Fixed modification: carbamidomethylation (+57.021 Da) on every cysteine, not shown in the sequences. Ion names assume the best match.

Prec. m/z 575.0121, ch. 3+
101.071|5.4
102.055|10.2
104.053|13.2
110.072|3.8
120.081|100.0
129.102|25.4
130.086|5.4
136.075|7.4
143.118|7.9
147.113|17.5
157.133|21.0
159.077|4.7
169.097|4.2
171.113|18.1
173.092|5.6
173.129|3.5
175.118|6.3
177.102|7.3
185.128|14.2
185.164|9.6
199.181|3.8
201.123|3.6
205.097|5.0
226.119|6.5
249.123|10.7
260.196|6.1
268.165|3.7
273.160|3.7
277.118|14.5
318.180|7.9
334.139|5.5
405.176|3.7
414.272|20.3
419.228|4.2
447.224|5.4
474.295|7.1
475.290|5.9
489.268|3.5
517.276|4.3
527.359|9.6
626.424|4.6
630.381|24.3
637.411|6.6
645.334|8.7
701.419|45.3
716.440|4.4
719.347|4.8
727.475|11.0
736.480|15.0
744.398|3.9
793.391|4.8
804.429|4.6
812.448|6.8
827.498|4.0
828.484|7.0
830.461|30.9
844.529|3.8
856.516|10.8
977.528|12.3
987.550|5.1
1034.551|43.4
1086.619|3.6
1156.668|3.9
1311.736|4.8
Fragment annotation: Imm-Q at 101.07, Imm-E at 102.06, Imm-M at 104.05, y1-H2O+ at 129.10, y1-NH3+ at 130.09, y1+ at 147.11, a2+ at 157.13, b2+ at 185.13, internal PAV at 268.17, y4+ at 414.27, y5+ at 527.36, y6+ at 626.42, b6+ at 637.41, y7+ at 727.48, b7+ at 736.48, y8+ at 856.52, y9+ at 987.55, y10+ at 1086.62, y12+ at 1311.74
Putative peptide: LAVKPQVMETVLPAVK
Estimated confidence: 0.99
Not ruled out: none
Modifications: none
Cleavages seen: 10 of 15
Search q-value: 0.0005
Termini: one end was not made by the enzyme
Stretches of unproven order: L1-A2, V3-K4, P5-Q6, P13-V15

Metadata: Enzyme: trypsin. Peptides were fragmented with HCD and the spectra were recorded on Orbitrap Exploris 480.